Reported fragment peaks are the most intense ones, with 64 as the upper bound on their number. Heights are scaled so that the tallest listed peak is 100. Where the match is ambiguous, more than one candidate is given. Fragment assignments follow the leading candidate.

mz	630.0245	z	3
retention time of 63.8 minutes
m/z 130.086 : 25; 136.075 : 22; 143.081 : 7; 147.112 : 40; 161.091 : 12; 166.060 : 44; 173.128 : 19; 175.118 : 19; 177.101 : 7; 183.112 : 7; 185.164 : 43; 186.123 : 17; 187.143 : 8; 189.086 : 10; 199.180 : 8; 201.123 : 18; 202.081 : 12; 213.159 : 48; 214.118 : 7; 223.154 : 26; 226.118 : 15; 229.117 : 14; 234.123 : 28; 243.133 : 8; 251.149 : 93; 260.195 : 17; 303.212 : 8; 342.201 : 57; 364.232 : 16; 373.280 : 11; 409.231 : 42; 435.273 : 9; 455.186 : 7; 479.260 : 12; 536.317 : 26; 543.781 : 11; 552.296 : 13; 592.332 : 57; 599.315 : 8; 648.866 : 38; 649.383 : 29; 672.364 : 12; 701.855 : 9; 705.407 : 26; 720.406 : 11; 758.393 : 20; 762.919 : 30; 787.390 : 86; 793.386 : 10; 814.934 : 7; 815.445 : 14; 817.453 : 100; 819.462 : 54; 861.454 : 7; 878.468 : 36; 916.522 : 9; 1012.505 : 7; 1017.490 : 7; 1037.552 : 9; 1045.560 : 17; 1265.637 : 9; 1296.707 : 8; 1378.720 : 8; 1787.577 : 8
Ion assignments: 147.11 [y1], 260.20 [y2], 373.28 [y3], 187.14 [y3++], 648.87 [y11++], 705.41 [y12++], 762.92 [y13++], 819.46 [y14++], 592.33 [y15+++], 251.15 [b2], 364.23 [b3], 479.26 [b4], 758.39 [b13++], 814.93 [b14++], 130.09 [y1-NH3], 223.15 [a2]
Proposed peptide: IHIDLPNEQARLDILK
P(correct): 0.90
Mods: none
Formula: C84H142N24O25
Calculated mass: 1887.0578 Da
Error: -3.2 ppm
Bonds covered: 8 of 15
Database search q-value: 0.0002
Measured neutral mass: 1887.052 Da
Residues whose order the peaks leave open: P6-D13
Probable second peptide in the scan: VLEVPPVVYSR, 2+, precursor 629.36. Ions: 175.12 [y1], 213.16 [b2], 342.20 [b3], 720.41 [y6], 817.45 [y7], 916.52 [y8], 1045.56 [y9]

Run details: The material is from Homo sapiens. The sample: strain: HEK293; material: cell lysate; extract: GFP-Trap affinity pull-down. The peptides result from digestion with trypsin. Spectra from Q Exactive HF-X, fragmentation method HCD.